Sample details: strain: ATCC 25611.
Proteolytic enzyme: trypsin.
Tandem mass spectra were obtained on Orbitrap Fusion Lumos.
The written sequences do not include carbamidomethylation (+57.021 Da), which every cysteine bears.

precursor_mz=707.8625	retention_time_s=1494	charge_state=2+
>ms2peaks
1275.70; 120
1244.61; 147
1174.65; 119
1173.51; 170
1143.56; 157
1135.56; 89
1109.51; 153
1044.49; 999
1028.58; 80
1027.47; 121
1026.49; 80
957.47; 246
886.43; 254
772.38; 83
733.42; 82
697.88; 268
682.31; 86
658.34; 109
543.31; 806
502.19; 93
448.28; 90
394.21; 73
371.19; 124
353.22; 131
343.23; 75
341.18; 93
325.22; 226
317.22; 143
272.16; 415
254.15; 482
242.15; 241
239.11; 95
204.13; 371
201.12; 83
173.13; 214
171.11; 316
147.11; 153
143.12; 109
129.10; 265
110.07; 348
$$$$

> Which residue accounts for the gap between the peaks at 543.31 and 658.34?
gap=115.03; residue=aspartate (D); residue mass=115.03

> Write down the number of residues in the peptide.
Residues: 14.

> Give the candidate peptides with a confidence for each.
  VATVSANNDPEIGK 99%

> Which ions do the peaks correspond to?
1044.49 y10
543.31 y5
254.15 b3-H2O
272.16 b3
204.13 y2
171.11 b2
129.10 y1-H2O
886.43 y8
957.47 y9
173.13 int TV-CO
1143.56 y11
147.11 y1
1244.61 y12
317.22 y3
353.22 b4-H2O
1027.47 y10-NH3
143.12 a2
658.34 y6
772.38 y7
201.12 int TV
1026.49 y10-H2O

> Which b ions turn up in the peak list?
b2 and b3.

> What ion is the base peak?
m/z 1044.49 = y10; the last 10 residues (SANNDPEIGK), charge 1+.